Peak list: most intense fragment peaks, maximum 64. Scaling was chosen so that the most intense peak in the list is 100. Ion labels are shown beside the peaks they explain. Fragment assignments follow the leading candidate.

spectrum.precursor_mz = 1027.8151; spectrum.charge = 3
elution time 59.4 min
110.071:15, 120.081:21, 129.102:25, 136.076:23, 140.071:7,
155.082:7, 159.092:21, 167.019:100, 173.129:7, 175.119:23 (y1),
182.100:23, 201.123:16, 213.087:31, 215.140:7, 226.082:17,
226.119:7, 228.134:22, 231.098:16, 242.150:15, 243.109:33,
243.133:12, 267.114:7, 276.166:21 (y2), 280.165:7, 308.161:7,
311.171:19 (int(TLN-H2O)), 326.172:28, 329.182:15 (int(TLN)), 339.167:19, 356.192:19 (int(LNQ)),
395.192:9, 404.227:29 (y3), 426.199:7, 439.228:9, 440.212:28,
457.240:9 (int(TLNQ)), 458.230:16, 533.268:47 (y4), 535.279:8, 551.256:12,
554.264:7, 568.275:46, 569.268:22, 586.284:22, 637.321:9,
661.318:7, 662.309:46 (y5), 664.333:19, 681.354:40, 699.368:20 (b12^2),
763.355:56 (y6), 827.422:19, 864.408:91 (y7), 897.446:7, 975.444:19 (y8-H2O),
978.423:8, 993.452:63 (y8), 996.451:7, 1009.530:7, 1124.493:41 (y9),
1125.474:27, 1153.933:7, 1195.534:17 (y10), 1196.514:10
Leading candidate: KETLNQLQSLQNSLEC(cam)AMETTEEQTR
Match confidence: probable

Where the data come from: Species sampled: Homo sapiens. How were the ions fragmented? By HCD.